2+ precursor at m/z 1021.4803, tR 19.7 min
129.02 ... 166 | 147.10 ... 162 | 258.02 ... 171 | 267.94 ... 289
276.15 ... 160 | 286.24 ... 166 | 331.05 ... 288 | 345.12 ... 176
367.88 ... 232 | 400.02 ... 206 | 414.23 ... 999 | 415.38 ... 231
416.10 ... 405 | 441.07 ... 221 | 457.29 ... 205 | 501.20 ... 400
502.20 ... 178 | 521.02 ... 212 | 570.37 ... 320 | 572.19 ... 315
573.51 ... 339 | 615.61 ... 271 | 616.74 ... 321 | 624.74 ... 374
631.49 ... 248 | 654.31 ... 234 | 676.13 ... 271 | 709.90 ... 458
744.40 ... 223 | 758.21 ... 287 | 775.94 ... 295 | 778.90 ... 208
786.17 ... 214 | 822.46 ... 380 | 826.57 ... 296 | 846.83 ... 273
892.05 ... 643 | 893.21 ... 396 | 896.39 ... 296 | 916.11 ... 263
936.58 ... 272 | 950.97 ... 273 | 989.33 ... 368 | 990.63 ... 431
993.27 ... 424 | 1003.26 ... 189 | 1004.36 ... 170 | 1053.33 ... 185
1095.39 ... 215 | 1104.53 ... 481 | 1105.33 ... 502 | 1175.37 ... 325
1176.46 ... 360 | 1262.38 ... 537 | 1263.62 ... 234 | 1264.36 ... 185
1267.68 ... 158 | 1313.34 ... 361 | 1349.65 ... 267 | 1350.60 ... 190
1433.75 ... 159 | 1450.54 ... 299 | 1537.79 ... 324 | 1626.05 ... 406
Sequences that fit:
#1 ASATSSSTSSAN[Deamidated]GSSSVASPAVK: strong
Formula: C80H136N24O38
Calculated mass: 2040.9447 Da
Error: +0.6 ppm
Backbone bonds with an ion: 13 of 22
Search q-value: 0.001
Protein match: Zinc finger RNA-binding protein (zfr, Q6GPM1)
Residues: 430-452
Protein's organism: Xenopus laevis
Fragment ions: 129.02 -> y1-H2O; 147.10 -> y1; 331.05 -> b4; 400.02 -> b5-H2O; 414.23 -> y4; 415.38 -> y4 M+1; 501.20 -> y5; 502.20 -> y5 M+1; 572.19 -> y6; 654.31 -> y7-NH3; 758.21 -> y8; 989.33 -> y11; 1053.33 -> b12; 1104.53 -> y12; 1175.37 -> y13; 1262.38 -> y14; 1349.65 -> y15; 1350.60 -> y15 M+1; 1450.54 -> y16; 1537.79 -> y17

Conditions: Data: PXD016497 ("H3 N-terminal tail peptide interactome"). Species sampled: Xenopus laevis. The sample: material: egg extract; extract: biotinylated H3.3 N-terminal tail peptide pull-down, streptavidin beads. Digest: trypsin. Fragmentation was carried out by HCD, with Orbitrap Fusion as the instrument. Fragment m/z values are accurate only to about 0.5.